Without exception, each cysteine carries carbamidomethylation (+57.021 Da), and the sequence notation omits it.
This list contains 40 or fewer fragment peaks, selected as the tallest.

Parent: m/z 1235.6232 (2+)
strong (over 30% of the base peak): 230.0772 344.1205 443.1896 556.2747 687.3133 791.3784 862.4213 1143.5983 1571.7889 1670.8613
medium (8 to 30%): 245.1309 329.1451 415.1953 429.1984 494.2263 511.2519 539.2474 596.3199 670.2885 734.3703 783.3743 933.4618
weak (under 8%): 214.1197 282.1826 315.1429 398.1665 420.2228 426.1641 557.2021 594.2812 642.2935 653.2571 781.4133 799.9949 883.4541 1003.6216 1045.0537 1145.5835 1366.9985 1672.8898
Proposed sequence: NDNVLMIVPTTEPLAAGWQWSK
Confidence: 0.99
Modified residues: none
Explained intensity: 88%
Source protein: (thale cress) hypothetical protein (AXX17_At1g73560, A0A178WI32)
Location: 422-443
Protein's organism: Arabidopsis thaliana
Stretches of unproven order: N1-D2, P9-E12, P13-L14, W18-Q19, W20-K22
Matched peaks: 214.1197 internal-NV, 230.0772 b2, 245.1309 internal-LM, 282.1826 internal-PLA, 329.1451 internal-DNV, 344.1205 b3, 415.1953 a4, 420.2228 y3, 426.1641 b4-NH3, 429.1984 internal-PTTE, 443.1896 b4, 539.2474 b5-NH3, 556.2747 b5, 596.3199 internal-PLAAGW, 670.2885 b6-NH3, 687.3133 b6, 734.3703 y5, 783.3743 b7-NH3, 791.3784 y6, 862.4213 y7, 933.4618 y8, 1143.5983 y10, 1571.7889 y14, 1670.8613 y15

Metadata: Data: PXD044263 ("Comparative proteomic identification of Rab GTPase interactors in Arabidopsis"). Material from Arabidopsis thaliana was analysed. Recorded for this sample: strain: Col-0; material: roots; treatment: naphthyl acetic acid; dose: 5 µM; time: 3 days after treatment (17 days growth); medium: 0.3x Murashige and Skoog, 1% sucrose, liquid; extract: anti-GFP co-immunoprecipitation of crosslinked microsomes. The digest was prepared with trypsin. Instrument: Q Exactive.